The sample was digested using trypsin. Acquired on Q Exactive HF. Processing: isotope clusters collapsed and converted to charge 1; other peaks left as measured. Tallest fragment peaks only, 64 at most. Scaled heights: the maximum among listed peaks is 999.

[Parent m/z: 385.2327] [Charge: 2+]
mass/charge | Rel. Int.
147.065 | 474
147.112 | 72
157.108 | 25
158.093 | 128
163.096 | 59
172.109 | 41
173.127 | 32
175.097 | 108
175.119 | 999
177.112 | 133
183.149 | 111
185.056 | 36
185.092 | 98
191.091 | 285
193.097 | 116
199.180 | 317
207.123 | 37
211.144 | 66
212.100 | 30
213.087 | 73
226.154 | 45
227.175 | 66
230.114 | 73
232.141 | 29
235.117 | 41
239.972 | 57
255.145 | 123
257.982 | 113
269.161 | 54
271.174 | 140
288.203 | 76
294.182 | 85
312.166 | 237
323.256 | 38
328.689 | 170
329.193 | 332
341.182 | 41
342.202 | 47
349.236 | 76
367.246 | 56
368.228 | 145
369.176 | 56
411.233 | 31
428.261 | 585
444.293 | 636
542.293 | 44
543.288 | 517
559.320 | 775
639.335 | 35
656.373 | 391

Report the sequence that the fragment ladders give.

The precursor sits at m/z 385.2327 with charge 2+, so the neutral mass is 768.451 Da.

y-ion series, C-terminus onward, starting at 19.018 (water plus a proton):
y1 175.119: +156.101 = R
y2 232.141: +57.022 = G
y3 329.193: +97.052 = P
y4 428.261: +99.068 = V
y5 543.288: +115.027 = D
y6 656.373: +113.085 = L/I
How far from the last y ion to MH+? 113.09 = L/I

The b series is read from the N-terminus and starts from a proton (1.007):
b2 227.175: +226.168 = maybe L/I + L/I
b3 342.202: +115.027 = D

The spectrum is assigned to LLDVPGR, calculated mass 768.449 Da. Telling L from I takes more than these masses.

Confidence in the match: very high, 99%
Fragment ions:
ion	m/z
y1	175.119
y2	232.141
y3	329.193
y4	428.261
y5	543.288
y6	656.373
y6^2+	328.689
b2	227.175
b3	342.202
y1-H2O	157.108
y1-NH3	158.093
y3-NH3	312.166
y4-NH3	411.233
a2	199.180
int DVPG	369.176